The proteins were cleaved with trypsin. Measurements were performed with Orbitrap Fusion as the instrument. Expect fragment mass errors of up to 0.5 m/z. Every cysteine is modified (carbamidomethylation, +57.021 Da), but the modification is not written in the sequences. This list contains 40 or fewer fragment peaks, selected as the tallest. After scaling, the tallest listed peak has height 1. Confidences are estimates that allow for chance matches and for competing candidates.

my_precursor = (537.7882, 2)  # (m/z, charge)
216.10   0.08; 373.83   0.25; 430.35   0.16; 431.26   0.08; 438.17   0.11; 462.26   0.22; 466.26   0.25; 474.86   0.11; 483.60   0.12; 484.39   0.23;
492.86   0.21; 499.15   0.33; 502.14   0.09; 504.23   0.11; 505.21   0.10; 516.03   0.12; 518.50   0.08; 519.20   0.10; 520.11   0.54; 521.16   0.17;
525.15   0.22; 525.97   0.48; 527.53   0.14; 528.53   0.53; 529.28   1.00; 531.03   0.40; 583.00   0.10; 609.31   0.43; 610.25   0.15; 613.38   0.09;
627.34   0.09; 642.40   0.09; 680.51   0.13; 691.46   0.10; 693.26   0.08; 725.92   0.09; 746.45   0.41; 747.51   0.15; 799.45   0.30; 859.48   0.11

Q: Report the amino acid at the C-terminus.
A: It is arginine (R).

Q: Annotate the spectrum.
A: y4 462.26, y5 +F 609.31, y6 +H 746.45, y6 2+ 373.83, y7 +L 859.48, y7 2+ 430.35, b2 +TN 216.10, b4 +LH 466.26, b5 +F 613.38, p-H2O 2+ 528.53, y5 M+1 610.25, y6 M+1 747.51

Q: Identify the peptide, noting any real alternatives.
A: TNLHFSLSR
Conf.: 99%
Competing matches: none close

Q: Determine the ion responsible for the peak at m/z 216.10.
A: The peak at m/z 216.10 belongs to b2, i.e. the first 2 residues (TN), charge 1+.

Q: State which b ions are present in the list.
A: b2, b4 and b5.

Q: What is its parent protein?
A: Uncharacterized protein (KP509_30G063000, A0A8T2R315), residues 530 to 538.

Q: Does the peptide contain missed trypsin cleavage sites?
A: Zero.